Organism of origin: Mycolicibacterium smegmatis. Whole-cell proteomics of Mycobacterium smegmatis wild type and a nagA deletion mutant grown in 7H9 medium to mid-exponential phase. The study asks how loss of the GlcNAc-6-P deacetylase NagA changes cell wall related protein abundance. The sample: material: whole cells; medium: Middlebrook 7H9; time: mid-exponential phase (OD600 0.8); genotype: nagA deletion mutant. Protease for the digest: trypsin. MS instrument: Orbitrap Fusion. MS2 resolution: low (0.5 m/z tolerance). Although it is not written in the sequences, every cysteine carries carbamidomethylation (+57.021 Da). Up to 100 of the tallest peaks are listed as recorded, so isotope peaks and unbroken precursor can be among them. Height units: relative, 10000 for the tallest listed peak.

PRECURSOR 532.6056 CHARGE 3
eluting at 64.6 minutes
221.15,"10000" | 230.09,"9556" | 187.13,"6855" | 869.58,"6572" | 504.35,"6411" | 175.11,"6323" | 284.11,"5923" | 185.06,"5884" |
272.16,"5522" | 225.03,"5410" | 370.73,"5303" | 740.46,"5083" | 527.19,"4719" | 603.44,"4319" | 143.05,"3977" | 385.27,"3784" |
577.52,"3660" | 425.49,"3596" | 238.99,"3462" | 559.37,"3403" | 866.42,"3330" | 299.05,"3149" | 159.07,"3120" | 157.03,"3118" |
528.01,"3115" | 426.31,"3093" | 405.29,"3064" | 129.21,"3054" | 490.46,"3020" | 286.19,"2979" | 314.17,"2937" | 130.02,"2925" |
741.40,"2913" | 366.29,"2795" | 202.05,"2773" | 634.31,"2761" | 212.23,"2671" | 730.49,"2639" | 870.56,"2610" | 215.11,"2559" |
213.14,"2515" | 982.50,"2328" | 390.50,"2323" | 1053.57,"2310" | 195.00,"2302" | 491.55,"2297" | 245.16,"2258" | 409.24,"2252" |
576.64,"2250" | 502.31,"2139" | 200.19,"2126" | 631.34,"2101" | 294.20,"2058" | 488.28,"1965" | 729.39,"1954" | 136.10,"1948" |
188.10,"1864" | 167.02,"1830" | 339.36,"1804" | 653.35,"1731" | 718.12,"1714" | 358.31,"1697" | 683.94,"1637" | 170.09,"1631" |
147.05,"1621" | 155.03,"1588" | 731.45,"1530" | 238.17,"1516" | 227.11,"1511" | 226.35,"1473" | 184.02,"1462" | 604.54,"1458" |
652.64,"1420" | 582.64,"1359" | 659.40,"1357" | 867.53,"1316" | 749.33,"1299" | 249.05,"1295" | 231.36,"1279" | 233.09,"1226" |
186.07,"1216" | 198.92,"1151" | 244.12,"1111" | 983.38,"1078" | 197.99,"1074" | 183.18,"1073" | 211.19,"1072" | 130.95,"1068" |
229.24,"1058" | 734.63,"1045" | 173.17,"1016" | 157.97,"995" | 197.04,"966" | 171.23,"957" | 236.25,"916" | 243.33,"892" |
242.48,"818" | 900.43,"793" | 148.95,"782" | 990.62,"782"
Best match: DNVDVAIEHVVTER
Certainty: 99%
Mods: none
Calculated monoisotopic mass: 1594.7951 Da
Mass error: -0.1 ppm
Bond coverage: 11 of 13
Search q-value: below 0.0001
Observed mass: 1594.795 Da
Residues the ladder does not order: D1-N2, T12-E13
Interpreted peaks: y1 (175.11) | b2 (230.09) | y2-18 (286.19) | y6(2+) (370.73) | y10(3+) (385.27) | y3 (405.29) | y4 (504.35) | y5 (603.44) | y5 isotope (604.54) | y11(2+) (634.31) | y12(2+) (683.94) | y6 (740.46) | y6 isotope (741.40) | y7 (869.58) | y7 isotope (870.56) | y8 (982.50) | y8 isotope (983.38) | y9 (1053.57)